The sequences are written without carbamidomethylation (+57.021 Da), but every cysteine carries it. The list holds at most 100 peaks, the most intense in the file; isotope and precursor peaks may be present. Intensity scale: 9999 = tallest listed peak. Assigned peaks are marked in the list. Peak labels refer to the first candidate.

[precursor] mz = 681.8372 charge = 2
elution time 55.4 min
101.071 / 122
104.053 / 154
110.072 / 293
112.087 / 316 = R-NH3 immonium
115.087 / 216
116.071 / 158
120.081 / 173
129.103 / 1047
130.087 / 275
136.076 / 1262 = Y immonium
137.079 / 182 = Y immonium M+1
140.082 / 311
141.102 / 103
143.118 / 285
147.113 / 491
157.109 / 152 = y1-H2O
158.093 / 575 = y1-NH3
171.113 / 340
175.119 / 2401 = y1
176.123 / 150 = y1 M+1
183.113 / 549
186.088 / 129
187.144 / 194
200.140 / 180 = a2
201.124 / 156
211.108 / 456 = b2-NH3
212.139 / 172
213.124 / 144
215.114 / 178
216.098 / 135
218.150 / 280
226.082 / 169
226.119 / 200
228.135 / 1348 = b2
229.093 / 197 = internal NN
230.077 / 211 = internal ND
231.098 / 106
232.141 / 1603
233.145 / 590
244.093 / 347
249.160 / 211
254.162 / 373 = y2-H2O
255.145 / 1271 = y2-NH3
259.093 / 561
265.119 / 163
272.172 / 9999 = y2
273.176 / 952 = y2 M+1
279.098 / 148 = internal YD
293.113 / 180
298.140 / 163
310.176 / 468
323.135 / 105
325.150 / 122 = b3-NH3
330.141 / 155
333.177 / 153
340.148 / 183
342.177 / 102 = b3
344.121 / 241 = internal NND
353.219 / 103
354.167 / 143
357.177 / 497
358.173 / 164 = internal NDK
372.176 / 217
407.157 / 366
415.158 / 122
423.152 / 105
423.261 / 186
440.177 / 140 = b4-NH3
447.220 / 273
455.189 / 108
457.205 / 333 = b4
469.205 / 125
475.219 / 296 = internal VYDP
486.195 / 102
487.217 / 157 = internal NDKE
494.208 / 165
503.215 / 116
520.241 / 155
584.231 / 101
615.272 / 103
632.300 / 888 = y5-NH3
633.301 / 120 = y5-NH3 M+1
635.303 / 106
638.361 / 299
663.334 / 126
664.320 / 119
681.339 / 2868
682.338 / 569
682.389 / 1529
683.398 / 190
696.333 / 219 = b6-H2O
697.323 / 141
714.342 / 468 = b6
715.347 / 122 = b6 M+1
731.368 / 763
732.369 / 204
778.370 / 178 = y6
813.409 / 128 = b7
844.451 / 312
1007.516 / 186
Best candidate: LNNDKEVYDPR
Confidence: high
Mods: none | Error: +1.7 ppm | Bond coverage: 8 of 10 | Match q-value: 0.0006 | Source protein: Fructose-bisphosphate aldolase (fba, P67477) | Residues: 248-258 | Organism: Staphylococcus aureus | Neutral mass: 1361.660 Da | Cleavage: one end was not made by the enzyme | Order not fixed by the main ion series: L1-N2, Y8-D9

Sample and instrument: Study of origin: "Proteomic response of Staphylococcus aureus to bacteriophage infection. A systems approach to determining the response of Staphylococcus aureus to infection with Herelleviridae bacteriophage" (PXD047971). Sampled organism(s): Staphylococcus aureus. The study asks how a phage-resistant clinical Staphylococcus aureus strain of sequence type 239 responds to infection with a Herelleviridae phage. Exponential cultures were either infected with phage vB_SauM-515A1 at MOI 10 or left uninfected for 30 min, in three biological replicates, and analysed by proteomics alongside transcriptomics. Digest: trypsin. Instrument for these spectra: Q Exactive HF.